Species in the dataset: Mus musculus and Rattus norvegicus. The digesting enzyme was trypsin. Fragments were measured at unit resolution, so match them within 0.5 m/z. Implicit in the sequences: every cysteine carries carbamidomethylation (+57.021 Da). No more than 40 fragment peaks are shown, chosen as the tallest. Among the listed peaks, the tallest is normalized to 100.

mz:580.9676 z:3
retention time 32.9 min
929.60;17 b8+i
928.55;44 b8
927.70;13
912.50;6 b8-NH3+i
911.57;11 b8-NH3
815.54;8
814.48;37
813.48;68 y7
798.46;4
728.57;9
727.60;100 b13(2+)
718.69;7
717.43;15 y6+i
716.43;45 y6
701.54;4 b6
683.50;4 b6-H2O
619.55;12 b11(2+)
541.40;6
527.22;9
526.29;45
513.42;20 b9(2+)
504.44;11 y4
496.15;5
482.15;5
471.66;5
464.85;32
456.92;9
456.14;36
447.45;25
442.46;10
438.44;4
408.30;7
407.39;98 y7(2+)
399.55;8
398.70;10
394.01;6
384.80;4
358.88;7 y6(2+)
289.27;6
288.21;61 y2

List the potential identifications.
KRDEATLNPPDTDIR (prob. 0.99)

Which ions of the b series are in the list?
b6, b8, b9, b11 and b13.

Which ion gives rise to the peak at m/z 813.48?
Ion: y7. m/z: 813.48. Corresponds to the last 7 residues (PPDTDIR), charge 1+.

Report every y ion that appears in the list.
y2, y4, y6 and y7.

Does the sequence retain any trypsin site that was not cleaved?
2 missed: after K1 and R2.